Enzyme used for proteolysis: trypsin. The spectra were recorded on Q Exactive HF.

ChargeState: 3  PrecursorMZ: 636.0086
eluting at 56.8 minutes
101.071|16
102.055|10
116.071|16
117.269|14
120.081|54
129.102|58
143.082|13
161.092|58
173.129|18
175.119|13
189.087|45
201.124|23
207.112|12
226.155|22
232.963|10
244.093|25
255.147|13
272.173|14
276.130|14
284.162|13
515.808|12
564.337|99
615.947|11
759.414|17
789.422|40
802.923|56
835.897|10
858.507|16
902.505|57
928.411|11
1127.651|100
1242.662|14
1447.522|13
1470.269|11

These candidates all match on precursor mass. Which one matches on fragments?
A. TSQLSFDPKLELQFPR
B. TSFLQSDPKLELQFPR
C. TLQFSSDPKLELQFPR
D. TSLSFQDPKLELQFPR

(D)

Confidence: 99%
Matched peaks:
175.119 → y1
272.173 → y2
789.422 → y6
902.505 → y7
515.808 → y8++
1127.651 → y9
564.337 → y9++
1242.662 → y10
759.414 → y12++
802.923 → y13++
189.087 → b2
255.147 → y2-NH3
284.162 → b3-H2O
161.092 → a2
173.129 → internal SL-CO
201.124 → internal SL
226.155 → internal PK
244.093 → internal QD
101.071 → immonium Q
102.055 → immonium E
120.081 → immonium F